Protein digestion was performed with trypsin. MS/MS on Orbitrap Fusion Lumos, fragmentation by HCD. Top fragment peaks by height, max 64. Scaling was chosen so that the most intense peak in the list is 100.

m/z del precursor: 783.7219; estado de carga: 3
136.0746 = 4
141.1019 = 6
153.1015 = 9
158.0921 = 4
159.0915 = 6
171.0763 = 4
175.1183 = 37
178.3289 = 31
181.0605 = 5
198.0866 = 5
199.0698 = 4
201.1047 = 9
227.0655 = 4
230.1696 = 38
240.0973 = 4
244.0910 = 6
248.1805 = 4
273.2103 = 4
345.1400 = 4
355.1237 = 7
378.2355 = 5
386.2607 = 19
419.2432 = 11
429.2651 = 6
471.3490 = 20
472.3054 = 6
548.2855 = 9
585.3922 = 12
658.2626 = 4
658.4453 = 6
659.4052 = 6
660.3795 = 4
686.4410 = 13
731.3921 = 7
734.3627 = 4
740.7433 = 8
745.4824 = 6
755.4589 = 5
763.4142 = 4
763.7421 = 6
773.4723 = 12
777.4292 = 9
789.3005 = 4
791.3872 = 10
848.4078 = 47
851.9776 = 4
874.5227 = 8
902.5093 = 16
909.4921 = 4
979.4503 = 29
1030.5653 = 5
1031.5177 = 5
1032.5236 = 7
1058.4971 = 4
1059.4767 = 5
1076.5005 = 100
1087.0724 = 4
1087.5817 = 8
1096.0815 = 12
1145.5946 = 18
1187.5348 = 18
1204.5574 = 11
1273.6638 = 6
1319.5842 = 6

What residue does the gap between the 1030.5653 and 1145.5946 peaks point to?
For a gap of 115.0293, the match is aspartate (D), with residue mass 115.0269.

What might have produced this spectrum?
LK[TMT6plex]NTSEQDQPMGGWEMIR, probability 99%

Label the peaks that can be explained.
{"158.0921": "y1-NH3", "159.0915": "immonium W", "175.1183": "y1", "230.1696": "cleaved tag", "244.0910": "internal-QD", "345.1400": "internal-SEQ", "378.2355": "b5-H2O 2+", "419.2432": "y3", "471.3490": "b2", "472.3054": "internal-K[TMT6plex]N", "548.2855": "y4", "585.3922": "b3", "658.2626": "internal-PMGGWE", "658.4453": "a4", "686.4410": "b4", "734.3627": "y5", "755.4589": "b5-H2O", "773.4723": "b5", "791.3872": "y6", "848.4078": "y7", "874.5227": "a6", "902.5093": "b6", "979.4503": "y8", "1030.5653": "b7", "1058.4971": "y9-H2O", "1059.4767": "y9-NH3", "1076.5005": "y9", "1145.5946": "b8", "1187.5348": "y10-NH3", "1204.5574": "y10", "1273.6638": "b9", "1319.5842": "y11"}

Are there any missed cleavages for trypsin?
1 altogether: after K2.

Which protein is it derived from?
Lamin-B1 (LMNB1, P20700), residues 456 to 473.

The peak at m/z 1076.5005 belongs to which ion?
It is y9 at m/z 1076.5005: the last 9 residues (PMGGWEMIR), charge 1+.

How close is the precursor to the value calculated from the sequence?
The calculated m/z equals 783.7225; accordingly, the error equals -0.7 ppm.